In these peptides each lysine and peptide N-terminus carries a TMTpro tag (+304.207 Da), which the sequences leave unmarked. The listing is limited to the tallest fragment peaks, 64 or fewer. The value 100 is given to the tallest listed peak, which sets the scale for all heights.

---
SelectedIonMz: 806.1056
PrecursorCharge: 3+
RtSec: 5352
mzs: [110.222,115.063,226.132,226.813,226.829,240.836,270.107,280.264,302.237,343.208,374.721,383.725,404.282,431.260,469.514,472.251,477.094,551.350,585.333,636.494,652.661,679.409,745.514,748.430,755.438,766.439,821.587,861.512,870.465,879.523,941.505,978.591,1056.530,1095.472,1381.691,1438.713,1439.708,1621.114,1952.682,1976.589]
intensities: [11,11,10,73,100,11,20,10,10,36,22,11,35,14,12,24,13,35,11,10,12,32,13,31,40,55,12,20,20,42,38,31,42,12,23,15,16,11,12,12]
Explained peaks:
m/z 343.208: y3 +PAR
m/z 472.251: y4 +E
m/z 585.333: y5 +L
m/z 755.438: y7 +GL
m/z 870.465: y8 +D
m/z 941.505: y9 +A
m/z 1056.530: y10 +D
m/z 1381.691: y13 +PDL
m/z 1438.713: y14 +G
m/z 404.282: b1 +V
m/z 551.350: b2 +F
m/z 679.409: b3 +Q
m/z 766.439: b4 +S
m/z 879.523: b5 +L
m/z 978.591: b6 +V
m/z 748.430: b4-H2O
m/z 861.512: b5-H2O
m/z 270.107: internal GPD
m/z 1439.708: y14 isotope
Match: VFQSLVGPDLDADGLLEPAR 99%
Mods: only the fixed ones | Chemical formula: C102[13C]7H175N25[15N]2O34 | Theoretical neutral mass: 2415.2970 Da | Precursor error: -0.9 ppm | Cleavages seen: 14 of 19 | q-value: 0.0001 | Observed mass: 2415.295 Da

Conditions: Protease for the digest: trypsin. The data come from Orbitrap Fusion Lumos.